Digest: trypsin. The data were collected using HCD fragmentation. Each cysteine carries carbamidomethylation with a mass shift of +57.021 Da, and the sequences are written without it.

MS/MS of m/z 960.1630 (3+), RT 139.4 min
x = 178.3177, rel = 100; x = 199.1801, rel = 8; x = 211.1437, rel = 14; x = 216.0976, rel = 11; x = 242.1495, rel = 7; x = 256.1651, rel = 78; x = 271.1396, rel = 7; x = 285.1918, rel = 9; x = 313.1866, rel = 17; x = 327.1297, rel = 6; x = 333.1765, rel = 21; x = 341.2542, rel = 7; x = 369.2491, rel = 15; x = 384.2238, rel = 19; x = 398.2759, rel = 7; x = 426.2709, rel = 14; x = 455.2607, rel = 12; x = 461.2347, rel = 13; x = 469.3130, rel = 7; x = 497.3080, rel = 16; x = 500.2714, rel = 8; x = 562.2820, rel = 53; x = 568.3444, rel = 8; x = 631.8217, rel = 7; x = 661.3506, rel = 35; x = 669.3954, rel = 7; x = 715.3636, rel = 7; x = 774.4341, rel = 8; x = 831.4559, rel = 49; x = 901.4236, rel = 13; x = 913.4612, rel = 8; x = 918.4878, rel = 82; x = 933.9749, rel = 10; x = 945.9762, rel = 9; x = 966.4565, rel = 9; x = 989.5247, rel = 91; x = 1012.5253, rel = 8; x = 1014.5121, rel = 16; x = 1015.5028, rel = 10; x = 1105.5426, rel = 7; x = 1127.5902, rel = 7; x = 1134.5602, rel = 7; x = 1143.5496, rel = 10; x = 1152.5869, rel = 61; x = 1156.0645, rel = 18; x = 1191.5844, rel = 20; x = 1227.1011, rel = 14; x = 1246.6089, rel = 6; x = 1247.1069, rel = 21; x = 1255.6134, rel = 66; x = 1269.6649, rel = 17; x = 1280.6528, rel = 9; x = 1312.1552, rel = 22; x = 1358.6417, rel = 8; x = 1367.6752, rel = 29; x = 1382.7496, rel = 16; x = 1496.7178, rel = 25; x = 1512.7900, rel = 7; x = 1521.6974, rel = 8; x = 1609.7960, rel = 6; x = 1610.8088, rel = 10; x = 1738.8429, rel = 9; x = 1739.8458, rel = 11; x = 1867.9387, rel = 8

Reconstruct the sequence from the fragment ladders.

Precursor m/z 960.1630 at 3+ works out to 2877.467 Da neutral mass.

The y-ion series, read from the C-terminus, with a start of 19.018 (water plus a proton):
y ion 333.1765: +314.1587 = perhaps K + W (order unknown)
y ion 461.2347: +128.0582 = Q
y ion 562.2820: +101.0473 = T
y ion 661.3506: +99.0686 = V
y ion 774.4341: +113.0835 = L/I
y ion 831.4559: +57.0218 = G
y ion 918.4878: +87.0319 = S
y ion 989.5247: +71.0369 = A
y ion 1152.5869: +163.0622 = Y
y ion 1280.6528: +128.0659 = Q
y ion 1367.6752: +87.0224 = S
y ion 1496.7178: +129.0426 = E
y ion 1609.7960: +113.0782 = L/I
y ion 1738.8429: +129.0469 = E
Beyond the last y ion, up to the whole peptide (MH+): 1139.63 = an unresolved gap

b series, read from the N-terminus, starting from a proton (1.007):
b ion 256.1651: +255.1578 = perhaps R + V (order unknown)
b ion 369.2491: +113.0840 = L/I
b ion 426.2709: +57.0218 = G
b ion 497.3080: +71.0371 = A
b ion 568.3444: +71.0364 = A
b ion 669.3954: +101.0510 = T
b ion 913.4612: +244.0658 = perhaps D + E (order unknown)
b ion 1012.5253: +99.0641 = V
b ion 1269.6649: +257.1396 = perhaps E + K, or R + T (order unknown)
b ion 1382.7496: +113.0847 = L/I

Given the precursor mass, the b ion at 1012.5253 and the y ion at 1738.8429 break bonds that are 128.11 apart: K

Partial sequence: <255.1578>LGAAT<244.0658>VKELESQYASGLVTQ<314.1587>. Leu and Ile weigh the same, so both are written L.

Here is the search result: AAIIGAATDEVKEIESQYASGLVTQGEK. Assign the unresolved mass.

255.1578 = AAI (calculated 255.158)
244.0658 = DE (calculated 244.070)
314.1587 = GEK (calculated 314.159)
Whole peptide: calculated 2877.461 Da, measured 2877.467.

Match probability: 0.99
Ion assignments: 333.1765 = y3, 461.2347 = y4, 562.2820 = y5, 661.3506 = y6, 774.4341 = y7, 831.4559 = y8, 918.4878 = y9, 989.5247 = y10, 1152.5869 = y11, 1280.6528 = y12, 1367.6752 = y13, 1496.7178 = y14, 1609.7960 = y15, 1738.8429 = y16, 933.9749 = y17++, 1105.5426 = y20++, 1156.0645 = y21++, 1191.5844 = y22++, 1227.1011 = y23++, 1255.6134 = y24++, 1312.1552 = y25++, 256.1651 = b3, 369.2491 = b4, 426.2709 = b5, 497.3080 = b6, 568.3444 = b7, 669.3954 = b8, 913.4612 = b10, 1012.5253 = b11, 1269.6649 = b13, 1382.7496 = b14, 631.8217 = y12-H2O++, 1246.6089 = y24-H2O++, 1247.1069 = y24-NH3++, 1015.5028 = b20-H2O++, 341.2542 = a4, 398.2759 = a5, 469.3130 = a6, 216.0976 = internal SQ, 242.1495 = internal IGA, 313.1866 = internal IGAA, 500.2714 = internal KEIE, 1610.8088 = y15 isotope, 1739.8458 = y16 isotope